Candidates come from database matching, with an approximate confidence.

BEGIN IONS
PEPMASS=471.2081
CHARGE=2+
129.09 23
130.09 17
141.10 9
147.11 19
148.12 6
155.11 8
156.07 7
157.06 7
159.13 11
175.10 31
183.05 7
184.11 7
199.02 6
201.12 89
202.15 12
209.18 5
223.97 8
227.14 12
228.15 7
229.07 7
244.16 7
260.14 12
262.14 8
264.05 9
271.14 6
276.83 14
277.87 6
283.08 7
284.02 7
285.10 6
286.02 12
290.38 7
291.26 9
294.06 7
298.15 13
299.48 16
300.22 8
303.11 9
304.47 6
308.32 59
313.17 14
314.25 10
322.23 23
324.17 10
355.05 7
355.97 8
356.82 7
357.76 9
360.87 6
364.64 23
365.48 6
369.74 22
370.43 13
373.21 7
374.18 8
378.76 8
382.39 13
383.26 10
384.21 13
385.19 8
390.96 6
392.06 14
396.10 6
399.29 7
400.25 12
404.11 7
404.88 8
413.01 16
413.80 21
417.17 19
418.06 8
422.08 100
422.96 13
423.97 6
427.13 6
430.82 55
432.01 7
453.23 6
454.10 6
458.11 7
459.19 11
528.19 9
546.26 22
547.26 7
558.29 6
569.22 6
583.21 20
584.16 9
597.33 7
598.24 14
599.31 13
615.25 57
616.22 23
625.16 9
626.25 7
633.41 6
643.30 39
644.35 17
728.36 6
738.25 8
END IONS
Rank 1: DLS(+79.97)DAGKR, 0.99
Formula: C34H61N12O17P
Protein match: IQ motif and SEC7 domain-containing protein 2 (Iqsec2, Q5DU25)
Organism: Mus musculus
Precursor neutral mass: 940.402 Da
Stretches of unproven order: L2-S3, D4-G6
Annotated peaks: 422.08 parent-H3PO4^2; 201.12 a2; 308.32 y6-H3PO4^2; 615.25 y6-H3PO4; 175.10 y1; 616.22 y6-H3PO4 M+1; 546.26 y5; 413.80 y7^2; 298.15 b3-H3PO4; 303.11 y2; 547.26 y5 M+1; 396.10 b3; 728.36 y7-H3PO4

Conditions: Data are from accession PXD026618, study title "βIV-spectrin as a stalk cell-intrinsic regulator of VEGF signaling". Sample source (organism): Mus musculus. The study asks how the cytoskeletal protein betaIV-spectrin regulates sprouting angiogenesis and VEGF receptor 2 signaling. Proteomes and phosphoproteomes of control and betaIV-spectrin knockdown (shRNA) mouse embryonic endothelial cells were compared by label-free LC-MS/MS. The sample: material: endothelial cells; extract: phosphopeptide enrichment, Fe-NTA. The data come from Orbitrap Fusion Lumos. The fragment scans are low resolution (about ±0.5 m/z).